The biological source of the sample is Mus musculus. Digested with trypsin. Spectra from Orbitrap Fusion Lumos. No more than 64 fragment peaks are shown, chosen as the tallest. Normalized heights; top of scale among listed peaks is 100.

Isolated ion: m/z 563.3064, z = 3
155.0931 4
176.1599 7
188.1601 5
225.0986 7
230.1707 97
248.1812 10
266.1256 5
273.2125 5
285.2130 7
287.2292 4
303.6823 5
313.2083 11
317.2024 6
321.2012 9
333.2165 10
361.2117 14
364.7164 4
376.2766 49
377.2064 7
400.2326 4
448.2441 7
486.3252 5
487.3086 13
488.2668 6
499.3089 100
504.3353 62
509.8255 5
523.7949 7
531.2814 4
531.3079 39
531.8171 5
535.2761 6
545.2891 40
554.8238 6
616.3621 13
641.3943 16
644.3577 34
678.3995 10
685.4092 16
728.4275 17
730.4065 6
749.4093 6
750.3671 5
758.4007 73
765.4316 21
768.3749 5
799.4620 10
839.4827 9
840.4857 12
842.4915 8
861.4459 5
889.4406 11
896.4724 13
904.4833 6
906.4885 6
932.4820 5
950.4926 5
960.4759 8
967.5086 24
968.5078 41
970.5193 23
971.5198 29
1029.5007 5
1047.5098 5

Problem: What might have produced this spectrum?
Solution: [TMT6plex]-SGGGGVNMASHQK[TMT6plex]
Reliability: 0.99
Lower-ranked matches: none close

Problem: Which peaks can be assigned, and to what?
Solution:
m/z 230.1707: intact tag
m/z 317.2024: b1
m/z 321.2012: y3²⁺
m/z 364.7164: y4²⁺
m/z 376.2766: y1
m/z 400.2326: y5²⁺
m/z 486.3252: y2-H2O
m/z 487.3086: y2-NH3
m/z 488.2668: b4
m/z 504.3353: y2
m/z 545.2891: b5
m/z 616.3621: a6
m/z 641.3943: y3
m/z 644.3577: b6
m/z 728.4275: y4
m/z 730.4065: a7
m/z 758.4007: b7
m/z 799.4620: y5
m/z 861.4459: a8
m/z 889.4406: b8
m/z 932.4820: a9
m/z 960.4759: b9
m/z 1029.5007: b10-H2O
m/z 1047.5098: b10